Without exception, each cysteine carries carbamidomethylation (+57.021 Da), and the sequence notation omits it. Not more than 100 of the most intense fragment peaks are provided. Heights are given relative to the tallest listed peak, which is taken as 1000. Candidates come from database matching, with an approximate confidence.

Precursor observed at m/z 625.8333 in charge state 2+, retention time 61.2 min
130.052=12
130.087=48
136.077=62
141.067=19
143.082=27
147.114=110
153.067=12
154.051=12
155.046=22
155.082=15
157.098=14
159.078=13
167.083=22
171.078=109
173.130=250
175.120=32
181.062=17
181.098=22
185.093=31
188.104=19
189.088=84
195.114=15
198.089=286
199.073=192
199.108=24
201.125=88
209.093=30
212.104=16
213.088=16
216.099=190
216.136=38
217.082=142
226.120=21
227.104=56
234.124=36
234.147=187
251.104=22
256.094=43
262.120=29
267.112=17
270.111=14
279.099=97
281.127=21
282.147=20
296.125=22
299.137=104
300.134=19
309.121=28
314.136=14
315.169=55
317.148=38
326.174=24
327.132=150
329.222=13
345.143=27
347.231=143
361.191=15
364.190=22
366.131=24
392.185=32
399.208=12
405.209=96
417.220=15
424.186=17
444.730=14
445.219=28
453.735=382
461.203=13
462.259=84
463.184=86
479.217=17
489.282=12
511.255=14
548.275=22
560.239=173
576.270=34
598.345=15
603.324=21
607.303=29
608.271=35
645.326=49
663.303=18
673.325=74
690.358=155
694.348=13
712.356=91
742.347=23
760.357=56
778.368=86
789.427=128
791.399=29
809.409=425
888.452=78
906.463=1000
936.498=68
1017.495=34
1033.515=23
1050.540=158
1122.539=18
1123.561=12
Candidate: TVNFVSNNSIR
Estimated confidence: 80%
Other candidates: TVNFVSNNSLR 20%
Labelled peaks (first sequence): 175.120 y(1), 489.282 y(4), 603.324 y(5), 690.358 y(6), 789.427 y(7), 936.498 y(8), 1050.540 y(9), 201.125 b(2), 315.169 b(3), 673.325 y(6)-NH3, 1033.515 y(9)-NH3, 173.130 a(2)

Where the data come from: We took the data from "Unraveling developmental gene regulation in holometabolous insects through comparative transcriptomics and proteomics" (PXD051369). Species of origin: Bombyx mori. Sample details: material: whole animal; time: egg, freshly laid (white); stage: egg. The digest was prepared with trypsin. Fragmentation: HCD; instrument: Orbitrap Exploris 480.